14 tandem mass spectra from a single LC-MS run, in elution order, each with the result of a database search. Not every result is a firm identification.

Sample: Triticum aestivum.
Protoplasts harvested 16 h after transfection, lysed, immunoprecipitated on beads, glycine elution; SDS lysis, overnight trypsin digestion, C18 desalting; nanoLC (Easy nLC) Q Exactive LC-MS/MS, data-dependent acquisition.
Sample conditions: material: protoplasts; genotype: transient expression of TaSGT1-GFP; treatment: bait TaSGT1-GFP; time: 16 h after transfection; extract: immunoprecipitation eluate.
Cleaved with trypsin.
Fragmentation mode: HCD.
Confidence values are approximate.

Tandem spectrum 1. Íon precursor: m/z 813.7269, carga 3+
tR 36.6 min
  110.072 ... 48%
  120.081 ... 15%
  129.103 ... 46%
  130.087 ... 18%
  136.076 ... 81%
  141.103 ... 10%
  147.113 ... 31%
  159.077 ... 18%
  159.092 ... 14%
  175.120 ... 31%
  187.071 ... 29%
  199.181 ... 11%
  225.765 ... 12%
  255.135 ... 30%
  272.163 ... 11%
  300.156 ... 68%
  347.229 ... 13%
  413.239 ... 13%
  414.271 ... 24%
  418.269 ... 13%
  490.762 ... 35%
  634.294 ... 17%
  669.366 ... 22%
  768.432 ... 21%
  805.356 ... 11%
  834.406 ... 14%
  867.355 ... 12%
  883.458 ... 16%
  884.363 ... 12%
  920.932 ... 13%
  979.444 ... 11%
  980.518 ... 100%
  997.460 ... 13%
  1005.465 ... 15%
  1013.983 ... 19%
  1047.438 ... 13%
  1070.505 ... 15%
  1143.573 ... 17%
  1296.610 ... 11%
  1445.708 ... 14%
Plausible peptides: {"N[Deamidated]AIIWGNHSSSQYPDVNHATVK": "98%"}
Backbone bonds with an ion: 13 of 21; Stretches of unproven order: N1-A2, G6-S9, S10-Q12, N17-H18, T20-V21
Annotated peaks: 147.11 y1, 347.23 y3, 418.27 y4, 669.37 y6, 768.43 y7, 883.46 y8, 980.52 y9, 490.76 y9^2+, 1143.57 y10, 1445.71 y13, 920.93 y17^2+, 1013.98 y18^2+, 1070.51 y19^2+, 187.07 b2, 300.16 b3, 413.24 b4, 1296.61 b12, 129.10 y1-18, 130.09 y1-17, 1005.47 y18-17^2+, 159.08 a2, 272.16 a3, 634.29 internal-PDVNHA, 110.07 immonium H, 136.08 immonium Y, 159.09 immonium W

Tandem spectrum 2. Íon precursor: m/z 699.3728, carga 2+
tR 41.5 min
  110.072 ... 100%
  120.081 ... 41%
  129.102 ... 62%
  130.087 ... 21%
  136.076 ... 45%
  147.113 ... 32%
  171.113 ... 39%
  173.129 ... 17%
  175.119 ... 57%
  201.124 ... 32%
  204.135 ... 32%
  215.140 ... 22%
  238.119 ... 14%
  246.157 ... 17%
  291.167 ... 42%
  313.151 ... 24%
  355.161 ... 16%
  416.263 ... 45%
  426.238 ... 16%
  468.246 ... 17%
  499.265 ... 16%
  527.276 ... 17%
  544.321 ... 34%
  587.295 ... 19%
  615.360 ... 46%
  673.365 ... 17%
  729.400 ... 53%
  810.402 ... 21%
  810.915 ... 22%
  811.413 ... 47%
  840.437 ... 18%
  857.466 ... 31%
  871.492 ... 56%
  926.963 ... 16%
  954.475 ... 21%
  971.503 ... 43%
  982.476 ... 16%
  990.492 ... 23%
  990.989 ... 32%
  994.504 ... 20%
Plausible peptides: {"Q[Deamidated]LFHPEQLISGK": "75%"}
Annotated peaks: 147.11 y1, 204.14 y2, 291.17 y3, 871.49 y8, 994.50 b8, 129.10 y1-18, 130.09 y1-17, 215.14 a2, 355.16 internal-PEQ, 468.25 internal-PEQL, 110.07 immonium H, 120.08 immonium F

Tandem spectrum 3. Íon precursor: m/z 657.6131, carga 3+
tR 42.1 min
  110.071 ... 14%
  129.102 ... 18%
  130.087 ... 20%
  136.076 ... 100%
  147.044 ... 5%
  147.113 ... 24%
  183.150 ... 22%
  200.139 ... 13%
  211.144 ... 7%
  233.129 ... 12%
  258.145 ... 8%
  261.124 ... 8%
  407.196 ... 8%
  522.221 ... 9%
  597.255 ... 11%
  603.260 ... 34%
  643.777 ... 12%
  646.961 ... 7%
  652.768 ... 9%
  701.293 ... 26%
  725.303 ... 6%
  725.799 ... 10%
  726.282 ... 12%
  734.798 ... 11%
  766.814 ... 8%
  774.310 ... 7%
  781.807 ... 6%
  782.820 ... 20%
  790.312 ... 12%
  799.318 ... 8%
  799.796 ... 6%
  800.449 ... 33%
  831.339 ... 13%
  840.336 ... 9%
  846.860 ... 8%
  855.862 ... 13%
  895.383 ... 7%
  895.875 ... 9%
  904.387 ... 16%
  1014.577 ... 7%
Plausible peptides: {"YPIEHGIVSNWDDMEK + a calcium ion in place of two protons (+37.947 Da) (site open)": "40%"}
Annotated peaks: 147.11 y1, 407.20 y3, 522.22 y4, 734.80 y12^2+, 799.32 y13^2+, 855.86 y14^2+, 904.39 y15^2+, 603.26 y15^3+, 261.12 b2, 725.30 b12^2+, 782.82 b13^2+, 129.10 y1-18, 130.09 y1-17, 258.15 y2-18, 726.28 y12-17^2+, 790.31 y13-18^2+, 846.86 y14-18^2+, 895.38 y15-18^2+, 895.88 y15-17^2+, 774.31 b13-17^2+, 233.13 a2, 183.15 internal-PI-28, 211.14 internal-PI, 110.07 immonium H, 136.08 immonium Y

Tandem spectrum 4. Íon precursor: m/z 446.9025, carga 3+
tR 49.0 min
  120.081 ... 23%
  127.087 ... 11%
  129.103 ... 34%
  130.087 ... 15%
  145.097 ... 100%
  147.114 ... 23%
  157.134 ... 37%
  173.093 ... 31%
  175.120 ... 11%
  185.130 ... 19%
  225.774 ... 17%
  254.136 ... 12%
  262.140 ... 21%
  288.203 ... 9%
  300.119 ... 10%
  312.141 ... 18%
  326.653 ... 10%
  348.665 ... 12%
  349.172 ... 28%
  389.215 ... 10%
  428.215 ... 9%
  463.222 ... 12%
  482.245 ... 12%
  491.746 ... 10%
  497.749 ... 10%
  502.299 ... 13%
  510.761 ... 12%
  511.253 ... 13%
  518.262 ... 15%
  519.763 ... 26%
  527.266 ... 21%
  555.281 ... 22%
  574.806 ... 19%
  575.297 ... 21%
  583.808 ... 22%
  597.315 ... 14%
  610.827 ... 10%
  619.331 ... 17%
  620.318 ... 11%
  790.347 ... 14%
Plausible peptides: {"TAIAIDTILNQK with a calcium ion in place of two protons (+37.947 Da); the site is not settled": "90%"}
Annotated peaks: 147.11 y1, 389.22 y3, 502.30 y4, 491.75 y8^2+, 527.27 y9^2+, 583.81 y10^2+, 619.33 y11^2+, 173.09 b2, 129.10 y1-18, 130.09 y1-17, 518.26 y9-18^2+, 574.81 y10-18^2+, 575.30 y10-17^2+, 145.10 a2, 157.13 internal-AI-28, 185.13 internal-AI

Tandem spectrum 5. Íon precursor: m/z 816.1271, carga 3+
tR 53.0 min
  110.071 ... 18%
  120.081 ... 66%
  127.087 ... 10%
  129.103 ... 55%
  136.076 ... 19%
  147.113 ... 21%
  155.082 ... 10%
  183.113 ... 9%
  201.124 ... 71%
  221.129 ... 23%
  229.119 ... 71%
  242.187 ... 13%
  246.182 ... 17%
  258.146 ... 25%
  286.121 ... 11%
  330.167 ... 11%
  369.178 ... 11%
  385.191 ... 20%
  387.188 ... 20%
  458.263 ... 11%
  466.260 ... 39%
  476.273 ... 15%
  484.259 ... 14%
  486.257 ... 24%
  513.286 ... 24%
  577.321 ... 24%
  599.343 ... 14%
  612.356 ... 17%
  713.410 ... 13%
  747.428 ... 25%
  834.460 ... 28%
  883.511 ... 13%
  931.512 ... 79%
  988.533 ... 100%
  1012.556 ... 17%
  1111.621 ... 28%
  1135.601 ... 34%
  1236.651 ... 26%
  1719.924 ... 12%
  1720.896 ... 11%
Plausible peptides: {"VETGVIKPGMVVTFGP[Oxidation]TGLTTVVK": "40%"}
Annotated peaks: 147.11 y1, 246.18 y2, 229.12 b2, 330.17 b3, 387.19 b4, 486.26 b5, 599.34 b6, 1012.56 b10, 1111.62 b11, 129.10 y1-18, 369.18 b4-18, 201.12 a2, 458.26 a5, 258.15 internal-TGV, 286.12 internal-PGM, 385.19 internal-PGMV, 484.26 internal-PGMVV, 120.08 immonium F

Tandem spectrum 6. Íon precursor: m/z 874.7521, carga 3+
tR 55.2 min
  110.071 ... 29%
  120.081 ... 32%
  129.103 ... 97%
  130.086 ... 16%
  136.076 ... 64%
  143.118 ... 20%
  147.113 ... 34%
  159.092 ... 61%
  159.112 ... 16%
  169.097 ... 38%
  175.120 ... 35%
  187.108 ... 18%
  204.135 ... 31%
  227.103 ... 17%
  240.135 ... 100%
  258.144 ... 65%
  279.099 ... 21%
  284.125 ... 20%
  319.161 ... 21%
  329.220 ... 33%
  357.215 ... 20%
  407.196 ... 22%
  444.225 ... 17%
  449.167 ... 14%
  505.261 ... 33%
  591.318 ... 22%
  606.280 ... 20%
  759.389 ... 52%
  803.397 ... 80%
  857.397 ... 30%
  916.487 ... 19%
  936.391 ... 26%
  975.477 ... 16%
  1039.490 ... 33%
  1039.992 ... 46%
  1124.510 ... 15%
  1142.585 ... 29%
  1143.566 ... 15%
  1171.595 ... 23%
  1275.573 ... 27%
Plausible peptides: {"VSAVWPGWGHASEN[Deamidated]PELPDALMEK picked at isotope +1": "45%", "VSAVWPGWGHASENPELPDALMEK picked at isotope +2": "45%"}
The extra dalton could be deamidation or an isotope peak.
Annotated peaks for the leading candidate: 147.11 y1, 407.20 y3, 591.32 y5, 803.40 y7, 916.49 y8, 1142.59 y10, 1039.99 y19^2+, 187.11 b2, 258.14 b3, 357.22 b4, 129.10 y1-18, 130.09 y1-17, 1124.51 y20-17^2+, 169.10 b2-18, 240.14 b3-18, 159.11 a2, 329.22 a4, 227.10 internal-PE, 284.13 internal-PDA, 444.23 internal-SAVW, 606.28 internal-PGWGHA, 110.07 immonium H, 159.09 immonium W

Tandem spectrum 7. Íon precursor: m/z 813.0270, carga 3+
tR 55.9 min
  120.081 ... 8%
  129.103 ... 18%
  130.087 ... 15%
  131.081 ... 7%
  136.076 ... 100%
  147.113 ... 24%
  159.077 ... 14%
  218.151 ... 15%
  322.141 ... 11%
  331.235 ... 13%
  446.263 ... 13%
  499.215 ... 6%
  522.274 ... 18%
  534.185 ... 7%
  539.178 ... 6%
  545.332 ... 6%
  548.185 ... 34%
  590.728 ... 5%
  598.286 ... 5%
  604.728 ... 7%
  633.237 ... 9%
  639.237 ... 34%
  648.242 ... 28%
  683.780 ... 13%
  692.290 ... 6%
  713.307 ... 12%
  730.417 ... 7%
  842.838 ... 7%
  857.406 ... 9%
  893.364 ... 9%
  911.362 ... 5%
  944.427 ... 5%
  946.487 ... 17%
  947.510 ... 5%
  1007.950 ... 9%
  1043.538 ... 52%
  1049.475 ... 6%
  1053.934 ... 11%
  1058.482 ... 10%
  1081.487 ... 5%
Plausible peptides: {"TGYTGEDGFEISVPSENAVDLAK, carrying a calcium ion in place of two protons (+37.947 Da) at an undetermined site": "90%"}
Annotated peaks: 147.11 y1, 218.15 y2, 331.24 y3, 446.26 y4, 545.33 y5, 730.42 y7, 946.49 y9, 1043.54 y10, 522.27 y10^2+, 857.41 y16^2+, 1007.95 y19^2+, 1058.48 y20^2+, 159.08 b2, 322.14 b3, 129.10 y1-18, 130.09 y1-17, 1049.48 y20-18^2+, 131.08 a2, 499.22 internal-PSENA, 598.29 internal-PSENAV, 120.08 immonium F, 136.08 immonium Y

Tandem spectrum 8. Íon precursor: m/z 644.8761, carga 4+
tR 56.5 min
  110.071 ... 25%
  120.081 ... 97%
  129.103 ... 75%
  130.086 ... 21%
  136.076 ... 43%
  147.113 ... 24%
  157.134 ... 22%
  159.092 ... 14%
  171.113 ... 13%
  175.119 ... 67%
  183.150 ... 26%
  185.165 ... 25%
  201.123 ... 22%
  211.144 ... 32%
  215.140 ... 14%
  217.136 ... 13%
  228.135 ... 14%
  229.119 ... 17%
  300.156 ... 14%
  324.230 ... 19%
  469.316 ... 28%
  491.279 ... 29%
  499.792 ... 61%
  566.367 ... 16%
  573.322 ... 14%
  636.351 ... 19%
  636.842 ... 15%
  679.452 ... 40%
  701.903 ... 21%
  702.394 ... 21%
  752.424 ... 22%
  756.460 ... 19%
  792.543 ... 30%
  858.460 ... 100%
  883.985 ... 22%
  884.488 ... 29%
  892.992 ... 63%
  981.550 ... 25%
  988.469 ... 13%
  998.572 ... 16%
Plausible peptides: {"KLNLPILPT[Dehydrated]TTIGSFPQTVELRR": "15%", "KLNLPILPTT[Dehydrated]TIGSFPQTVELRR": "15%", "KLNLPILPTTTIGS[Dehydrated]FPQTVELRR": "5%"}
Same sequence; the site is what is uncertain.
Annotated peaks for the leading candidate: 175.12 y1, 998.57 y8, 499.79 y8^2+, 573.32 y9^2+, 701.90 y12^2+, 752.42 y13^2+, 892.99 y16^2+, 469.32 b4, 566.37 b5, 679.45 b6, 792.54 b7, 884.49 y7-17, 981.55 y8-17, 491.28 y8-17^2+, 636.35 y11-18^2+, 636.84 y11-17^2+, 883.99 y16-18^2+, 171.11 internal-IG, 183.15 internal-LP-28, 201.12 internal-TV, 211.14 internal-LP, 215.14 internal-TI, 228.14 internal-LN, 229.12 internal-VE, 324.23 internal-LPI, 120.08 immonium F

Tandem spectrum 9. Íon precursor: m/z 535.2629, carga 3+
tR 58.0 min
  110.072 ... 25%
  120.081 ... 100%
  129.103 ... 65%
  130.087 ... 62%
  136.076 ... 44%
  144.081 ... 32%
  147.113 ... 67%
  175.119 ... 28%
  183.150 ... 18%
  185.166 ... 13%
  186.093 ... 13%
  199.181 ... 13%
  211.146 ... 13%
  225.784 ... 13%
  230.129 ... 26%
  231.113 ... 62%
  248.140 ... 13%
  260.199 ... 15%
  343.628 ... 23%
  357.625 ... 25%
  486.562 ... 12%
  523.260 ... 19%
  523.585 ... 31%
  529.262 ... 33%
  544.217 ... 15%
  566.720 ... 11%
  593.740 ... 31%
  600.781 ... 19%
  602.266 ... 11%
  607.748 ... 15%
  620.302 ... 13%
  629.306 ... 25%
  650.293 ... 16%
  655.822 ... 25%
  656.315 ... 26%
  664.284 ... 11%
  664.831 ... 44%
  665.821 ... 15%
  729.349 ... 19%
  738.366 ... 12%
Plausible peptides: {"QFAAEEISSMVLIK with a calcium ion in place of two protons (+37.947 Da) (unlocalised)": "40%"}
Annotated peaks: 147.11 y1, 260.20 y2, 629.31 y11^2+, 664.83 y12^2+, 738.37 y13^2+, 129.10 y1-18, 130.09 y1-17, 620.30 y11-18^2+, 655.82 y12-18^2+, 656.32 y12-17^2+, 248.14 a2, 529.26 precursor-18^3+, 120.08 immonium F

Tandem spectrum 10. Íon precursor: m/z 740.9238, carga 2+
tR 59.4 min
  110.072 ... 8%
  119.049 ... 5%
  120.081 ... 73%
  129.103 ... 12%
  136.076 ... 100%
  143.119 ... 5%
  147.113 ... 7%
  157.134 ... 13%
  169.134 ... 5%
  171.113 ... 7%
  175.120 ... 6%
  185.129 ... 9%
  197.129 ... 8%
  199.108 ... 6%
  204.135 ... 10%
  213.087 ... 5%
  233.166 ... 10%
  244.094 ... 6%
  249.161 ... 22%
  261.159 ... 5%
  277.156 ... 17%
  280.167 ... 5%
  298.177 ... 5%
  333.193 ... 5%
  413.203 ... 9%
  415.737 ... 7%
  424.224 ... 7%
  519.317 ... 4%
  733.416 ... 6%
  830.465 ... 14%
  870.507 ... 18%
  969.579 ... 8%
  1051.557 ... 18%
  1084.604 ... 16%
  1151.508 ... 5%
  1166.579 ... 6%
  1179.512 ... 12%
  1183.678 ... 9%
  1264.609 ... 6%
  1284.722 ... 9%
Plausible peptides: {"VPTVDVSVVD[Dehydrated]LTVR": "15%", "VPTVDVSVVDLT[Dehydrated]VR": "10%", "VPTVDVS[Dehydrated]VVDLTVR": "10%"}
Same sequence; the site is what is uncertain.
Annotated peaks for the leading candidate: 175.12 y1, 870.51 y8, 969.58 y9, 1084.60 y10, 1183.68 y11, 1284.72 y12, 197.13 b2, 298.18 b3, 280.17 b3-18, 169.13 a2

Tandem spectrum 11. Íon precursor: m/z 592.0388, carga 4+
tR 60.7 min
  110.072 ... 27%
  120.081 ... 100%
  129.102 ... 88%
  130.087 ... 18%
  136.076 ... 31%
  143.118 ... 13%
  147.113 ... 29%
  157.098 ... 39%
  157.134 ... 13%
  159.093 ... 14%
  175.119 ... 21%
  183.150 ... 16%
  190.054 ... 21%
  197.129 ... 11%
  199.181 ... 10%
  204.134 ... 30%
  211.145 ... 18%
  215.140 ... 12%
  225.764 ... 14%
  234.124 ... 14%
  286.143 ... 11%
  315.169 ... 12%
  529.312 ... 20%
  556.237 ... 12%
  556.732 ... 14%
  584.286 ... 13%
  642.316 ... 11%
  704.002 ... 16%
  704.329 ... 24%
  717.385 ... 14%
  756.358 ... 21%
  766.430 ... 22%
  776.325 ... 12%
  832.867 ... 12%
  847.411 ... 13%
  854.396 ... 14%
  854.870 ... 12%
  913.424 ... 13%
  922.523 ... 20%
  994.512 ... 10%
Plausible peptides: {"VGVADVMSHISTGGGASLELLEGK with a calcium ion in place of two protons (+37.947 Da) (unlocalised)": "40%"}
Annotated peaks: 147.11 y1, 204.13 y2, 847.41 y17^2+, 704.00 y21^3+, 157.10 b2, 130.09 y1-17, 315.17 y3-18, 129.10 a2, 286.14 internal-VAD, 110.07 immonium H

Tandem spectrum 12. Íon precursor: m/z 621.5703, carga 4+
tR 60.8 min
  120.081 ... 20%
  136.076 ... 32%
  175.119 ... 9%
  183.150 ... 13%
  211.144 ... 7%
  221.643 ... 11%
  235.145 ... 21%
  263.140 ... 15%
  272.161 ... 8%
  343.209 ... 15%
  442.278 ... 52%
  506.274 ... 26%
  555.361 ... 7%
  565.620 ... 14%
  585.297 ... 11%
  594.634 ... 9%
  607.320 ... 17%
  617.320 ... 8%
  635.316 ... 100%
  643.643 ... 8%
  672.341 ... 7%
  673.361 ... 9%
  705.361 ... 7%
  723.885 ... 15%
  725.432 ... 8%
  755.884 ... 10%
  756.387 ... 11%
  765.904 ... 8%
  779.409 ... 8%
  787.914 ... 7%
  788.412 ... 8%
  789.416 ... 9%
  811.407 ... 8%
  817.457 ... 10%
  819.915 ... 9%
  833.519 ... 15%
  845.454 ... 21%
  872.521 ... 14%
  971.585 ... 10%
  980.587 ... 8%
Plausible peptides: {"RSVYEPLQTGLIAIDSM[Oxidation]IPIGR and a calcium ion in place of two protons (+37.947 Da), position not fixed by the fragments": "40%"}
Annotated peaks: 175.12 y1, 442.28 y4, 221.64 y4^2+, 555.36 y5, 705.36 y13^2+, 755.88 y14^2+, 819.92 y15^2+, 343.21 b3, 506.27 b4, 635.32 b5, 845.45 b7, 725.43 y7-64, 673.36 y13-64^2+, 723.89 y14-64^2+, 787.91 y15-64^2+, 811.41 y15-17^2+, 607.32 a5, 817.46 a7, 617.32 precursor-17^4+, 183.15 internal-PL-28, 211.14 internal-PL, 235.15 internal-VY-28, 263.14 internal-VY, 272.16 internal-TGL, 136.08 immonium Y, 756.39 y14^2+ iso1, 788.41 y15-64^2+ iso1

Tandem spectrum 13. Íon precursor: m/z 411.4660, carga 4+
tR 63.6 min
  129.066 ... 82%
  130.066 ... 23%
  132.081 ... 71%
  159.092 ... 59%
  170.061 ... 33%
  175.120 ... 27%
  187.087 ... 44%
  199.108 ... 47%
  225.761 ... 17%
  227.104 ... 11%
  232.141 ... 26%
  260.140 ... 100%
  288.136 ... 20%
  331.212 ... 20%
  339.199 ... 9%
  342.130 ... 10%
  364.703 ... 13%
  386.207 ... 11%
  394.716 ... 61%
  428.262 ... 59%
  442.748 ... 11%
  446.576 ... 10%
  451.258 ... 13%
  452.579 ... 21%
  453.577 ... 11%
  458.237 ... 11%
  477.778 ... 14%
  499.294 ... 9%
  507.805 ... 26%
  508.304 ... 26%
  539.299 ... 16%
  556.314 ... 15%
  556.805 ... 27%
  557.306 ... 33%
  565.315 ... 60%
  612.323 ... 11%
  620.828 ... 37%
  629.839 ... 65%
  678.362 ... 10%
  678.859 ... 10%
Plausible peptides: no confident match

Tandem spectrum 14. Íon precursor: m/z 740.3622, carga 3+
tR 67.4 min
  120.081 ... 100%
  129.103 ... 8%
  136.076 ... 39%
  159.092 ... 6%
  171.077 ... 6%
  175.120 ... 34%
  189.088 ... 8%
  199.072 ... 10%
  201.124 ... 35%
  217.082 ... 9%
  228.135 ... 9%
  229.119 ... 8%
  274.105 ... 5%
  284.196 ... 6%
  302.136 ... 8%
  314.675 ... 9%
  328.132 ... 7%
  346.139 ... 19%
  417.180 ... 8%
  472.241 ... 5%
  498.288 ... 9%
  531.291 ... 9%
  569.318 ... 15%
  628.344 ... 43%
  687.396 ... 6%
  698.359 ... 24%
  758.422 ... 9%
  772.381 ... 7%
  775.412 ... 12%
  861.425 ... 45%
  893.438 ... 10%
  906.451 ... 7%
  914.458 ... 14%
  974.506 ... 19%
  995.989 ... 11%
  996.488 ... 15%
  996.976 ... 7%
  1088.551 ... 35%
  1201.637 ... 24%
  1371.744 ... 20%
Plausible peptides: not identified